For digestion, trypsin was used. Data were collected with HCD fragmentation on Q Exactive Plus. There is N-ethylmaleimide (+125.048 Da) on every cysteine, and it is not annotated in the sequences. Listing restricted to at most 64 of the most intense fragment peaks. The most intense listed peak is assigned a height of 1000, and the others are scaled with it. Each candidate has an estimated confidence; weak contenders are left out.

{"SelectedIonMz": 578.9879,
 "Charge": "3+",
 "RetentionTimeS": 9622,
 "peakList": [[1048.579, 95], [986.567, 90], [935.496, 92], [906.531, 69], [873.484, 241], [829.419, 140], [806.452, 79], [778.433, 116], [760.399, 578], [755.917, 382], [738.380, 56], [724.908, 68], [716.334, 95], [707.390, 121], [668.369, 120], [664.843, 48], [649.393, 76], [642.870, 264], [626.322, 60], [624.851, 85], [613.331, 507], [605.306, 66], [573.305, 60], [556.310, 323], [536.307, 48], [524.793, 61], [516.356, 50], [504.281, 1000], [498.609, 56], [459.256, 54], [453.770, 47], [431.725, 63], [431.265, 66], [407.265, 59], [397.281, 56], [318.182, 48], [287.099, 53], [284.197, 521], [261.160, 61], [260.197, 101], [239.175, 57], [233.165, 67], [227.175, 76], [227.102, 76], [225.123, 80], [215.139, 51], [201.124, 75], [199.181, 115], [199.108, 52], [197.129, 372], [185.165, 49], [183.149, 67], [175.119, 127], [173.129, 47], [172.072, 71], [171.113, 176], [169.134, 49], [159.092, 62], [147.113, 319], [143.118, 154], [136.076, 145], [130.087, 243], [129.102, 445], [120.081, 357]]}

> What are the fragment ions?
y1 +K = 147.113, y2 +L = 260.197, y3 +F = 407.265, y4 +E = 536.307, y5 +I = 649.393, y6 +E = 778.433, y7 +K = 906.531, y7++ = 453.770, y10++ +HQI = 642.870, y11++ +E = 707.390, y12++ +P = 755.917, y12+++ = 504.281, b2 +[Gln->pyro-Glu]-QL = 225.123, b6 = 716.334, b7 +I = 829.419, b11++ = 664.843, b12++ +F = 738.380, y1-H2O = 129.102, y1-NH3 = 130.087, a2 = 197.129, parent-NH3+++ = 573.305, internal PEHQI = 605.306, imm F = 120.081

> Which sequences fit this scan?
1. [Gln->pyro-Glu]-QLPEHQIKEIEFLK	firm, 99%
Likely also present: NGDLSTVLEFDQLRK, charge 3, m/z 578.97; its peaks: b2 = 172.072, b3 = 287.099, y6 = 806.452, y7 = 935.496, y8 = 1048.579